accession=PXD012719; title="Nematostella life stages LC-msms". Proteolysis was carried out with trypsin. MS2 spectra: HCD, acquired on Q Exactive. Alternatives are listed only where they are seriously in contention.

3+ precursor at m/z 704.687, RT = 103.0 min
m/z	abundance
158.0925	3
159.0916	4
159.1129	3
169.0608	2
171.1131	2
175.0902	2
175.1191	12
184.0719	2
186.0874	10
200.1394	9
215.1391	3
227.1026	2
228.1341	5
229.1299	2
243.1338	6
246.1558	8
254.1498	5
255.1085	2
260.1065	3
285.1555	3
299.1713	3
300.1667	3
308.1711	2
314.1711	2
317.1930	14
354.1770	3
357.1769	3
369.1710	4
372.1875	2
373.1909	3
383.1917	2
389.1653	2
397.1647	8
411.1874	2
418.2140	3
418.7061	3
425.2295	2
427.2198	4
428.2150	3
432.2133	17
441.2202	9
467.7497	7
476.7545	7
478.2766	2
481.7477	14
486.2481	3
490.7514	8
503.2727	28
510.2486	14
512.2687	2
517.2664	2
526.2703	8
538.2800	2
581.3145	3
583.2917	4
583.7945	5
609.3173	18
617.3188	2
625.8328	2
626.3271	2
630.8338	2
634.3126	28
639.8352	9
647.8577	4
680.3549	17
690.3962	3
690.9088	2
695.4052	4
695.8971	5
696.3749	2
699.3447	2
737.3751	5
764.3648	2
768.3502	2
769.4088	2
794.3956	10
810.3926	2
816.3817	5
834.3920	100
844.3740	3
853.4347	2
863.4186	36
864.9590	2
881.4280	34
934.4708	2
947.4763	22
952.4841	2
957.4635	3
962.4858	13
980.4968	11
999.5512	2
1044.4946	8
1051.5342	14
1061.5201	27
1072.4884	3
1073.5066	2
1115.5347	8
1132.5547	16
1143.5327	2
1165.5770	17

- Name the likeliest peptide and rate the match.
  AMGHIVAGGSVANIEAMWAAR (99%)

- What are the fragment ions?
  158.0925 y1-NH3, 159.0916 imm. W, 171.1131 int VA, 175.0902 a2, 175.1191 y1, 186.0874 int AN, 200.1394 int NI-CO, 215.1391 int IE-CO, 228.1341 int NI, 229.1299 y2-NH3, 243.1338 int IE, 246.1558 y2, 260.1065 b3, 285.1555 int VAN, 299.1713 int ANI, 300.1667 y3-NH3, 308.1711 int GHI, 314.1711 int IEA, 317.1930 y3, 357.1769 int NIE, 369.1710 a4, 372.1875 int SVAN, 389.1653 int AMW, 397.1647 b4, 428.2150 int ANIE, 432.2133 b10-H2O 2+, 441.2202 b10 2+, 481.7477 b11-H2O 2+, 486.2481 y4-NH3, 490.7514 b11 2+, 503.2727 y4, 510.2486 b5, 517.2664 b12-H2O 2+, 526.2703 b12 2+, 583.2917 b13 2+, 583.7945 b13 2+ M+1, 609.3173 b6, 630.8338 b14-H2O 2+, 634.3126 y5, 639.8352 b14 2+, 680.3549 b7, 737.3751 b8, 794.3956 b9, 816.3817 y7-H2O, 834.3920 y7, 853.4347 a10, 863.4186 b10-H2O, 881.4280 b10, 947.4763 y8, 962.4858 b11-H2O, 980.4968 b11, 1044.4946 y9-NH3, 1051.5342 b12, 1061.5201 y9, 1115.5347 y10-NH3, 1132.5547 y10, 1165.5770 b13

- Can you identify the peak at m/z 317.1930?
  m/z 317.1930 corresponds to y3, i.e. the last 3 residues (AAR), charge 1+.

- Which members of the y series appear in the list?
  y1, y2, y3, y4, y5, y7, y8, y9 and y10.

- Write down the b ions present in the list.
  b3, b4, b5, b6, b7, b8, b9, b10, b11, b12, b13 and b14.